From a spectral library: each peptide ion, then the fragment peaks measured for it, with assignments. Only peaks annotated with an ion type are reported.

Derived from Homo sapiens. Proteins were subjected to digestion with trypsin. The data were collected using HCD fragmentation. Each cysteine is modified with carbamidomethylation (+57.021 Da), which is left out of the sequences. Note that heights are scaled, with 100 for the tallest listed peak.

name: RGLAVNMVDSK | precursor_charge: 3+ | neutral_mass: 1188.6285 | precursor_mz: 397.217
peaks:
104.053;27% <imm M>
129.102;81% <y1-H2O+>
130.086;40% <y1-NH3+>
147.113;54% <y1+>
166.086;23% <y3-H2O++>
216.134;11% <y2-H2O+>
218.096;13% <int NM-CO>
234.145;100% <y2+>
246.090;14% <int NM>
299.218;12% <a3+>
327.212;25% <b3+>
349.171;64% <y3+>
448.240;43% <y4+>
469.324;41% <a5+>
497.317;34% <b5+>
579.281;35% <y5+>
611.365;53% <b6+>
676.297;22% <y6-NH3+>
693.323;30% <y6+>
END
Match confidence: very high, 99%

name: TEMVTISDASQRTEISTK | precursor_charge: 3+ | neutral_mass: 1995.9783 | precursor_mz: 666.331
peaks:
101.071;11% <imm Q>
104.053;9% <imm M>
129.102;23% <y1-H2O+>
130.086;9% <y1-NH3+>
147.112;22% <y1+>
159.076;11% <int AS>
201.123;8% <int VT>
203.102;56% <a2+>
203.121;18% <int MV-CO>
231.097;100% <b2+>
231.116;7% <int MV>
248.160;12% <y2+>
332.163;10% <int MVT>
335.190;13% <y3+>
362.139;29% <b3+>
448.274;10% <y4+>
560.801;15% <y10++>
661.829;34% <y12++>
718.372;30% <y13++>
768.895;90% <y14++>
818.429;50% <y15++>
875.424;11% <b16++>
883.950;60% <y16++>
END
Match confidence: very high, 99%